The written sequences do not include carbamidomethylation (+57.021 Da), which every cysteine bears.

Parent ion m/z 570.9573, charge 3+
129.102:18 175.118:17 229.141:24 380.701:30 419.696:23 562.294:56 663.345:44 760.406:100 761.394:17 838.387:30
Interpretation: LTHYHEGLPTTQGTR (90%)
PTMs: none; Formula: C74H115N23O24; Theoretical neutral mass: 1709.8485 Da; Matched intensity: 83%; Bonds covered: 5 of 14; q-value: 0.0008; Source protein: procollagen-lysine 5-dioxygenase (DPMN_122866, A0A9D4JUV0); Location: 700-714; Species: Dreissena polymorpha; Measured neutral mass: 1709.850 Da; Order taken from the database: L1-G7, T11-T14
Assignments:
129.102 18 none
175.118 17 y1
229.141 24 none
380.701 30 y7 2+
419.696 23 b7 2+
562.294 56 y5
663.345 44 y6
760.406 100 y7
761.394 17 none
838.387 30 b7

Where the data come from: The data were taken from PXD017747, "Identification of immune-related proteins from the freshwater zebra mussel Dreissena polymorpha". Sample: Dreissena polymorpha. Cleavage enzyme: trypsin. Which instrument? Q Exactive HF.